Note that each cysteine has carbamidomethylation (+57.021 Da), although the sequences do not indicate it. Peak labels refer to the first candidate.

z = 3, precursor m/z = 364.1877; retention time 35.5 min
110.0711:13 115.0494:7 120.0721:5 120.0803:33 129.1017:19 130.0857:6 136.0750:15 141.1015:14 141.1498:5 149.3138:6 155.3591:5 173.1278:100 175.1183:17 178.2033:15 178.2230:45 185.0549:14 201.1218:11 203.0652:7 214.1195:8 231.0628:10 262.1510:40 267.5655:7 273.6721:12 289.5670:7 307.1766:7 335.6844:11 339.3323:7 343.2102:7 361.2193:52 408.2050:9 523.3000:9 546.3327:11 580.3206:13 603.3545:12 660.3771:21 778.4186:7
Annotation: a2 at 173.1278; y1 at 175.1183; b2 at 201.1218; int(DD-CO) at 203.0652; int(DD) at 231.0628; y2 at 262.1510; y3-H2O at 343.2102; y3 at 361.2193; y4 at 603.3545; y5 at 660.3771
Peptide call: SLDDGK[+114.0429]VSR
Match probability: 0.99
Modified residues: a diglycine remnant of ubiquitin on K6
Calculated monoisotopic mass: 1089.5415 Da
Error: -0.2 ppm
Matched intensity: 47%
Cleavages seen: 6 of 8
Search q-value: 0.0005
Protein: SEC23-interacting protein (SEC23IP, Q9Y6Y8)
Protein positions: 486-494
Protein's organism: Homo sapiens
Order not fixed by the main ion series: S1-L2

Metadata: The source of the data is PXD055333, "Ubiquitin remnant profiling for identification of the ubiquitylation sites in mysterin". organism=Homo sapiens. The sample: strain: HEK293T; material: cells; genotype: mysterin RING finger mutant (H4014N) overexpression; extract: K-ε-GG ubiquitin remnant peptide enrichment. Peptides were produced with trypsin as the protease. Fragmentation was carried out by HCD, with Orbitrap Fusion Lumos as the instrument.